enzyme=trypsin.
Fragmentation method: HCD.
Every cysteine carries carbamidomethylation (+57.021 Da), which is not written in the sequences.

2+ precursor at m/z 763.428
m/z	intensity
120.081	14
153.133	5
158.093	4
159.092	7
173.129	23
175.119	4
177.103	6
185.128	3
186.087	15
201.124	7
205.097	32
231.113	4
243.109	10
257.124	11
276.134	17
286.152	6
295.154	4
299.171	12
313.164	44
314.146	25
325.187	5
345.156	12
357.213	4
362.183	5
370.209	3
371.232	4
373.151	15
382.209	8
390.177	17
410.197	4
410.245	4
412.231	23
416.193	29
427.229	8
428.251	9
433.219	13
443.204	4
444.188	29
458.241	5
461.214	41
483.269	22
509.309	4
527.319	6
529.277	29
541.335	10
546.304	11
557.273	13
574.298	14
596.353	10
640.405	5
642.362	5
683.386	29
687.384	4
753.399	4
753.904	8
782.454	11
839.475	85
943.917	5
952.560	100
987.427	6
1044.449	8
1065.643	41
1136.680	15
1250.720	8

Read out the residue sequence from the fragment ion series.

The precursor, m/z 763.428 with charge state 2+, has neutral mass 1524.841 Da.

We read the y series from the C-terminus, starting from water plus a proton (19.018):
y1 153.133: +134.115 = K(+6.02)
y2 313.164: +160.031 = C(+57.02)
y3 412.231: +99.067 = V
y4 483.269: +71.038 = A
y5 596.353: +113.084 = L/I
y6 683.386: +87.033 = S
y7 782.454: +99.068 = V
y8 839.475: +57.021 = G
y9 952.560: +113.085 = L/I
y10 1065.643: +113.083 = L/I
y11 1136.680: +71.037 = A
y12 1250.720: +114.040 = N
Remaining mass between the last y ion and MH+: 275.13 = a gap consistent with F + Q, or K + M(+15.99)

b series | from N-terminus | start H+ (1.007):
b2 205.097: +204.090 = a gap consistent with F + G
b3 276.134: +71.037 = A
b4 390.177: +114.043 = N
b5 461.214: +71.037 = A
b6 574.298: +113.084 = L/I
b7 687.384: +113.086 = L/I

What the steps support is (204.090 Da)ANALLGVSLAVCK[Label:13C(6)]; they leave the rest open. Leu and Ile weigh the same, so both are written L.

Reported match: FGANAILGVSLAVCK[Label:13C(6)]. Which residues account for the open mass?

The gap of 204.090 is FG, calculated 204.090.
Peptide mass: 1524.843 Da (calculated).

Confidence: very strong
Assignments: 952.56: y9; 839.48: y8; 313.16: y2; 1065.64: y10; 461.21: b5; 205.10: b2; 683.39: y6; 444.19: b5-NH3; 314.15: internal-GANA; 173.13: internal-SL-CO; 412.23: y3; 483.27: y4; 390.18: b4; 276.13: b3; 1136.68: y11; 186.09: internal-AN; 373.15: b4-NH3; 574.30: b6; 120.08: immonium F; 433.22: a5; 557.27: b6-NH3; 299.17: internal-NAI; 257.12: internal-ANA; 782.45: y7; 546.30: a6; 243.11: internal-GAN; 596.35: y5; 1250.72: y12; 201.12: internal-SL; 177.10: a2; 153.13: y1; 362.18: a4; 687.38: b7; 295.15: y2-H2O; 371.23: internal-VSLA; 158.09: internal-AN-CO; 357.21: internal-LGVS; 443.20: b5-H2O; 370.21: internal-ANAI; 185.13: internal-AI